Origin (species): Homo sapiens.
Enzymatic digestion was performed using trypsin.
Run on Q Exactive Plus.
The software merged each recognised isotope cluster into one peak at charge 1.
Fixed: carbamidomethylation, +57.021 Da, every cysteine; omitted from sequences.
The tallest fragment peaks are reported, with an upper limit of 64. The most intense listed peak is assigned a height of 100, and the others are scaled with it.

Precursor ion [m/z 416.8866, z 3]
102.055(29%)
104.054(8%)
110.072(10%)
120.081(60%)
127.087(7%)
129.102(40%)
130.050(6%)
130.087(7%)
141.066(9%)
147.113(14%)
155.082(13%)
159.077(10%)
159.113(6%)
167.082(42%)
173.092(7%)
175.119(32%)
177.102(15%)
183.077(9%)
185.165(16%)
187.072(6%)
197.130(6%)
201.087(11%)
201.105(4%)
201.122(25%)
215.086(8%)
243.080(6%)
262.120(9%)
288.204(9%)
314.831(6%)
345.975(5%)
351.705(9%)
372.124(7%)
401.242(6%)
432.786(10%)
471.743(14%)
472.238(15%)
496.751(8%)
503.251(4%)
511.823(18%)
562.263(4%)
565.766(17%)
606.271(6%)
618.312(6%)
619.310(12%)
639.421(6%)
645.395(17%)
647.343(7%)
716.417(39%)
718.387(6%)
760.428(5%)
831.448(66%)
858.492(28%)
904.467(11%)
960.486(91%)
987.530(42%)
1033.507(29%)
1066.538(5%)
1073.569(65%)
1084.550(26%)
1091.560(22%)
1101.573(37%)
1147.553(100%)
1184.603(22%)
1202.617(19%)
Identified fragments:
175.119  y_1 +R
351.705  y_6(2+)
401.242  y_7(2+) +V
858.492  y_8 +G
987.530  y_9 +E
1101.573  y_10 +N
262.120  b_2 +FN
1084.550  y_10-NH3
102.055  imm(E)
120.081  imm(F)
Ranked matches:
  FNEGVSNAVRR: firm
Theoretical neutral mass: 1247.6371 Da
Mass error: +0.7 ppm
Explained intensity: 23%
Backbone bonds with an ion: 6 of 10
Neutral mass: 1247.638 Da